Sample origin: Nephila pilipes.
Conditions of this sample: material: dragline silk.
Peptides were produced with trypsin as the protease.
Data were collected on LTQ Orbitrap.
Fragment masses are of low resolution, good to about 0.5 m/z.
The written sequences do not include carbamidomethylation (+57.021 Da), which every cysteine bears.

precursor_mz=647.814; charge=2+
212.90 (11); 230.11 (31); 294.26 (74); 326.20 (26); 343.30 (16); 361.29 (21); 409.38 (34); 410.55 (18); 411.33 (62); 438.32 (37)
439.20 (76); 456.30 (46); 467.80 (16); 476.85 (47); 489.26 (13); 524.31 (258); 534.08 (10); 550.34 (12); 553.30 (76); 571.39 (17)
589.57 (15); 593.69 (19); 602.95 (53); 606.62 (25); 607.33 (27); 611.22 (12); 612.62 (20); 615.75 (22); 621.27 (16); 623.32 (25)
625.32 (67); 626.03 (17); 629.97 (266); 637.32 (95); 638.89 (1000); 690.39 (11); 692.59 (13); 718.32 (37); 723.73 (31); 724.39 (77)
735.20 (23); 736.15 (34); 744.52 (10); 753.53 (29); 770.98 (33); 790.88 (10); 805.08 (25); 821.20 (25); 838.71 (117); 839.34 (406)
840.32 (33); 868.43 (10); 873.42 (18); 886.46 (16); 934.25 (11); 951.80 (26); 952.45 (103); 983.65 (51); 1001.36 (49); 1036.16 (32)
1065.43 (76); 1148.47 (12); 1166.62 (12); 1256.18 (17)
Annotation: 294.26 = y2 +M[+15.9949]K; 409.38 = y3 +D; 524.31 = y4 +N[+0.9840]; 637.32 = y5 +I; 724.39 = y6 +S; 839.34 = y7 +N[+0.9840]; 952.45 = y8 +I; 476.85 = y8²⁺; 1065.43 = y9 +L; 230.11 = b2 +QT; 456.30 = b4 +LI; 1001.36 = b9; 326.20 = b3-NH3; 438.32 = b4-H2O; 439.20 = b4-NH3; 553.30 = b5-H2O; 753.53 = b7-H2O; 983.65 = b9-H2O; 638.89 = p-H2O²⁺; 840.32 = y7 iso1
Peptide: QTLIN[+0.9840]SIN[+0.9840]DM[+15.9949]K
Conf.: 99%
Elemental formula: C53H91N13O22S; Cleavages seen: 8 of 10; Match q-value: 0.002; Protein: Major ampullate spidroin 3B variant 1 (MaSp3B1, A0A8X6QY90); Observed mass: 1293.613 Da